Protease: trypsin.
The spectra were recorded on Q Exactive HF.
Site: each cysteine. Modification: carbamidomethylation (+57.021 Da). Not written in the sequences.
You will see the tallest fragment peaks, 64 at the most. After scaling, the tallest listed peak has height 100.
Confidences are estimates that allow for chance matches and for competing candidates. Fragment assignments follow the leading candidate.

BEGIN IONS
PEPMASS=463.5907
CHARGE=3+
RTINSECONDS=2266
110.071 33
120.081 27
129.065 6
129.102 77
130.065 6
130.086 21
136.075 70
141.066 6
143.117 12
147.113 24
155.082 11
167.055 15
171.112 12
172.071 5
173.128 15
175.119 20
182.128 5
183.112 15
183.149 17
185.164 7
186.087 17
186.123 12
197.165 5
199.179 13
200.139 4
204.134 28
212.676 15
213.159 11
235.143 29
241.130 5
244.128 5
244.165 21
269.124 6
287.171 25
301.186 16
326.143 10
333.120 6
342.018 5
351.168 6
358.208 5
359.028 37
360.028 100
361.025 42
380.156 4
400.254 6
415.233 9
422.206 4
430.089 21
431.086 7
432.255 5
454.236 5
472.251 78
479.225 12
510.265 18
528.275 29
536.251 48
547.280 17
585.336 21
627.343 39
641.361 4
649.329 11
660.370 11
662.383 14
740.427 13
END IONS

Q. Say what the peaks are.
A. 147.113: y1+, 204.134: y2+, 351.168: y3+, 422.206: y4+, 479.225: y5+, 536.251: y6+, 649.329: y7+, 172.071: b2+, 528.275: b5+, 627.343: b6+, 740.427: b7+, 129.102: y1-H2O+, 130.086: y1-NH3+, 186.123: y2-H2O+, 287.171: y3-CH4SO+, 358.208: y4-CH4SO+, 472.251: y6-CH4SO+, 585.336: y7-CH4SO+, 510.265: b5-H2O+, 186.087: int. GGA, 333.120: int. GGAM[+15.9949]

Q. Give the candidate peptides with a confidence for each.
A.
1. GNDKLVILGGAM[+15.9949]GK [0.99]

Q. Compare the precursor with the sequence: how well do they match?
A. Since the calculated m/z is 463.5904, the error works out to +0.7 ppm.

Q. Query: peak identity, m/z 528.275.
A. m/z 528.275 represents b5+, namely the first 5 residues (GNDKL), charge 1+.

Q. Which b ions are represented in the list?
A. b2, b5, b6 and b7.

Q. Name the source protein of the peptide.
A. Large ribosomal subunit protein uL10 (rplJ, A0A1I7NCZ9, Hyphomicrobium facile), residues 99 to 112.